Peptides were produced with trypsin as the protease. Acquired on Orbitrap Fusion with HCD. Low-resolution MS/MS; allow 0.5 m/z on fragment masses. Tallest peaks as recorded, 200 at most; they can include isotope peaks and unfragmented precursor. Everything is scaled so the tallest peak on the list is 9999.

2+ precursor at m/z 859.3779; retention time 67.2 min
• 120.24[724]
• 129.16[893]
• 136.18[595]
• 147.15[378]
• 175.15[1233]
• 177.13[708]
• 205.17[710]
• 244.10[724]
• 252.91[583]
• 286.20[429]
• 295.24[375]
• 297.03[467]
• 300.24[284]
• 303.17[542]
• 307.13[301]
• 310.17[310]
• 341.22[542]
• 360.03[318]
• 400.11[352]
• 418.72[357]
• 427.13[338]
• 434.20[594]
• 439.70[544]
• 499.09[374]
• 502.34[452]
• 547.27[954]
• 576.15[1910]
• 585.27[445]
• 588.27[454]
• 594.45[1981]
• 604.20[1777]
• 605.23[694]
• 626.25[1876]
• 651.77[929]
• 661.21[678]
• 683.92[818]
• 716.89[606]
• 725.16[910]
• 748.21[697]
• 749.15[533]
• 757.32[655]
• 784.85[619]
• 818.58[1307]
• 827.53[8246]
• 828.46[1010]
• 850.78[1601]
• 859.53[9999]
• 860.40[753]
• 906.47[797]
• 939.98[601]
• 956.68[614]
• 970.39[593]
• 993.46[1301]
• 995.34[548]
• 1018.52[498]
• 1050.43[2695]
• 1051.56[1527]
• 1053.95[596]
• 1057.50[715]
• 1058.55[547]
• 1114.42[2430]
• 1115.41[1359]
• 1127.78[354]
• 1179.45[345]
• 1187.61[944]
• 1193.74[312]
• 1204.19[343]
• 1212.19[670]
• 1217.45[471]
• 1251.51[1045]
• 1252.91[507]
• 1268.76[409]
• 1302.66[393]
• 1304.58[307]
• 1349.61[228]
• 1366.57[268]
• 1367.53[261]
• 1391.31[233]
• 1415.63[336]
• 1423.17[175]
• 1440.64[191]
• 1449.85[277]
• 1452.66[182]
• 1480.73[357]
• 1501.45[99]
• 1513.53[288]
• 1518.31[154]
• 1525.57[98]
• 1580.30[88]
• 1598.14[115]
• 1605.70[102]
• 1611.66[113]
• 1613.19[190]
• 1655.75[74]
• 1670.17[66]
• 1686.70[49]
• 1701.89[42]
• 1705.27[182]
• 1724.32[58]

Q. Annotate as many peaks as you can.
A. 175.15 y1 +R, 303.17 y2 +Q, 434.20 y3 +M, 547.27 y4 +I, 970.39 y7 +FM(+15.99)E, 1057.50 y8 +S, 1114.42 y9 +G, 1251.51 y10 +H, 626.25 y10(2+), 1366.57 y11 +D, 683.92 y11(2+), 1513.53 y12 +F, 757.32 y12(2+), 205.17 b2 +GF, 604.20 b5 +FDH, 661.21 b6 +G, 748.21 b7 +S, 1415.63 b12, 286.20 y2-NH3, 1349.61 y11-NH3, 1525.57 b13-H2O, 177.13 a2, 576.15 a5, 605.23 b5 M+1, 1058.55 y8 M+1, 1115.41 y9 M+1, 1367.53 y11 M+1

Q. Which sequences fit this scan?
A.
  GFFDHGSFM(+15.99)EIMQR (confident)

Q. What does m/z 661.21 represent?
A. That's b6 at m/z 661.21, in other words the first 6 residues (GFFDHG), charge 1+.

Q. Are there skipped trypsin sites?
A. None present.

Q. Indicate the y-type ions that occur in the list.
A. y1, y2, y3, y4, y7, y8, y9, y10, y11 and y12.

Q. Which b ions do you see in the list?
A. b2, b5, b6, b7 and b12.